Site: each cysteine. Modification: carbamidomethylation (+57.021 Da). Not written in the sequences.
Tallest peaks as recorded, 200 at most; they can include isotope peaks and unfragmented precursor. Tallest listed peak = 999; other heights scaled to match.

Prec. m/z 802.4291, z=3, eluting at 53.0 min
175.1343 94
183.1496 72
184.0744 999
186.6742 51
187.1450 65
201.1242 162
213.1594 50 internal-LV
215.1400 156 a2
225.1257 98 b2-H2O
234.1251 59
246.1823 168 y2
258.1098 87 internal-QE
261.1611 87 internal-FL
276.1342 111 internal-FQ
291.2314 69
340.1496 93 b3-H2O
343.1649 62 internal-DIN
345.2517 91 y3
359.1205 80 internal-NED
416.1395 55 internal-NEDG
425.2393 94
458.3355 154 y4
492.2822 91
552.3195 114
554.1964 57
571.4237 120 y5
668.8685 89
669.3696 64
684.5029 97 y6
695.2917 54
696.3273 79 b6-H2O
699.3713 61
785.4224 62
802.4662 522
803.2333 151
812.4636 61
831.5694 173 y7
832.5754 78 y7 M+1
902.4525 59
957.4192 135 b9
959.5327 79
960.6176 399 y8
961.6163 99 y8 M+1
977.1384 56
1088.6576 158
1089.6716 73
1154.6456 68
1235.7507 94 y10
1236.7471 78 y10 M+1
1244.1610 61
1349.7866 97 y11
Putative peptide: ELDINEDGAVNFQEFLILVVK
Posterior probability: 99%
Modified residues: none; Molecular formula: C110H173N25O35; Backbone bonds with an ion: 10 of 20

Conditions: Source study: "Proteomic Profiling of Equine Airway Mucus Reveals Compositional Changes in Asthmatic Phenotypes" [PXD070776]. The sample material stems from Equus caballus. Recorded for this sample: material: airway mucus from bronchoalveolar lavage fluid; extract: Alcian Blue precipitated mucus pellet, FASP tryptic digest. Digested with trypsin. MS instrument: Q Exactive HF | fragmentation: HCD.